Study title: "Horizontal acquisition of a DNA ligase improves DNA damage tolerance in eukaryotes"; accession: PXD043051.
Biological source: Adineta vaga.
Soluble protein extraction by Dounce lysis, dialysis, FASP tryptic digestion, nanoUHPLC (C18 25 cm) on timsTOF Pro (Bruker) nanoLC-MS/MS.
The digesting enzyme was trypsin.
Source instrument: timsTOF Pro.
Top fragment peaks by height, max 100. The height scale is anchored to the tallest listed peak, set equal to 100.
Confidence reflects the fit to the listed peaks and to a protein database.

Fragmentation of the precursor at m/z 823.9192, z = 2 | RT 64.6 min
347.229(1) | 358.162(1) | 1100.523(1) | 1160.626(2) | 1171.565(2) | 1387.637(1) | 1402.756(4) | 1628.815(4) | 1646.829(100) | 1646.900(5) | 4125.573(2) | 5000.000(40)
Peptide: [Acetyl]-SDIESLRQEAESLK
Est. probability: 90%
Competing matches: none
PTMs: acetylation on the N-terminus | Molecular formula: C68H115N19O28 | Calculated mass: 1645.8159 Da | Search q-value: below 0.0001 | Precursor neutral mass: 1645.824 Da | Residues the ladder does not order: S1-D2, S5-E9, L13-K14
Peak assignments:
y3+: 347.229
b3+: 358.162
b9+: 1100.523
y10+: 1160.626
b10+: 1171.565
b12+: 1387.637
y12+: 1402.756
prec+: 1646.829